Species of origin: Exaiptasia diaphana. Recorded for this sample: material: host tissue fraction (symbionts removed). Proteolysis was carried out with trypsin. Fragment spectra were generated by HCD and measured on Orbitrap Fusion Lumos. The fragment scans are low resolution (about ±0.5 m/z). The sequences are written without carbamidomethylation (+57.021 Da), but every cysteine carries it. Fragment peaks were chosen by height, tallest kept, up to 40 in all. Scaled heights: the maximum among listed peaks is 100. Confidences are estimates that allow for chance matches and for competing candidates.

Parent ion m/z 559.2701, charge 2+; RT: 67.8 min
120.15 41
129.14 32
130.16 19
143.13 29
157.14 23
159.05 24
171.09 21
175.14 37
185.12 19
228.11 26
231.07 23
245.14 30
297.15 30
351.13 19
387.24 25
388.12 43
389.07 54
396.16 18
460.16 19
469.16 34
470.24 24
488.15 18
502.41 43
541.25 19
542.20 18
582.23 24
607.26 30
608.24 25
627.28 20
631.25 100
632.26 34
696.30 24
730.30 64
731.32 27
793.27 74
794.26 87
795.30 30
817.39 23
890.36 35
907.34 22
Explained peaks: 175.14 y1 +R, 387.24 y3 +VL, 502.41 y4 +D, 631.25 y5 +E, 730.30 y6 +V, 890.36 y7 +C, 228.11 b2 +(ac)-AN, 388.12 b3 +C, 157.14 y1-18, 469.16 b4-18, 632.26 y5 isotope
Hits:
1. (ac)-ANCVEDVLR (confidence 0.99)
PTMs: acetylation on the N-terminus
Molecular formula: C45H76N14O17S
Theoretical neutral mass: 1116.5234 Da
Error: +2.0 ppm
Source protein: Galactokinase (A0A913Y9S0)
Location: 2-10
Organism: Exaiptasia diaphana
Measured neutral mass: 1116.526 Da
Residues whose order the peaks leave open: A1-N2, V7-L8